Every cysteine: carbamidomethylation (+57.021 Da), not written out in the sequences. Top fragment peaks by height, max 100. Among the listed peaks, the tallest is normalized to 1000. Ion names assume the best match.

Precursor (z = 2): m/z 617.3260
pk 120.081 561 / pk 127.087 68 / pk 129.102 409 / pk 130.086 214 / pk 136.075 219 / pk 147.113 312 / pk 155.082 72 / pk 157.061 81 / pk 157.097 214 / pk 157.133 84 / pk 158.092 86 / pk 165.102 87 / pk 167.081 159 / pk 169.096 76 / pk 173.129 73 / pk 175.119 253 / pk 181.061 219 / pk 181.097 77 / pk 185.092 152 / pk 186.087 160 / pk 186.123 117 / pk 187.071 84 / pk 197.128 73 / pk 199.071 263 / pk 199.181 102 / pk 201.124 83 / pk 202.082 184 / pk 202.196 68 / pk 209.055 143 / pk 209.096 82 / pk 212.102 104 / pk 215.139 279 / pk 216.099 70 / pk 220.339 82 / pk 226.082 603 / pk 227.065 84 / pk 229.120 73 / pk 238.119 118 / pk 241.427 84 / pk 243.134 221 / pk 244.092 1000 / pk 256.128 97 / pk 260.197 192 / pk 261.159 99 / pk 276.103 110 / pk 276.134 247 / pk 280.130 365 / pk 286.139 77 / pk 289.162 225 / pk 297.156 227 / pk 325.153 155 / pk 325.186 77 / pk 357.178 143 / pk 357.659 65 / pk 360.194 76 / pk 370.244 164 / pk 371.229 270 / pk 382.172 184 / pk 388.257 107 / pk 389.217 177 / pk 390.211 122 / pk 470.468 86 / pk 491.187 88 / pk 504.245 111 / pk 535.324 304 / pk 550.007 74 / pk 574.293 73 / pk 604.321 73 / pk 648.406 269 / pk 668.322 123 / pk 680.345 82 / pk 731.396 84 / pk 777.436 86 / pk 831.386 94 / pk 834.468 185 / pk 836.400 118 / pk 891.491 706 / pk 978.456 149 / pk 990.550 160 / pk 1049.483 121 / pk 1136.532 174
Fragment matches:
147.11	y1
260.20	y2
388.26	y3
535.32	y4
648.41	y5
777.44	y6
834.47	y7
891.49	y8
990.55	y9
244.09	b2
129.10	y1-H2O
130.09	y1-NH3
370.24	y3-H2O
371.23	y3-NH3
226.08	b2-H2O
227.07	b2-NH3
325.15	b3-H2O
382.17	b4-H2O
216.10	a2
357.18	internal GGEL
389.22	internal LFQ
120.08	Imm-F
What it could be:
- ENVGGELFQIK [99%]
Mods: none; Matched intensity: 46%; Bonds covered: 9 of 10; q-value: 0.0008; Observed mass: 1232.637 Da; Order not fixed by the main ion series: E1-N2

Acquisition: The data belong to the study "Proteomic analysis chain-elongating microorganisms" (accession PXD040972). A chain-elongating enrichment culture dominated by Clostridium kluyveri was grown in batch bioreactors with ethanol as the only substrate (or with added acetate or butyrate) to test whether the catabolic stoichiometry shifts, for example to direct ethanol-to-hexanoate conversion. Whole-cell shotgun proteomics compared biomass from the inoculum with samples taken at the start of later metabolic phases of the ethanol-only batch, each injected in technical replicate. Sample conditions: organism: Clostridium kluyveri-dominated enrichment culture; material: cell pellet; medium: mineral medium. For digestion, trypsin was used. Measured on Q Exactive (HCD).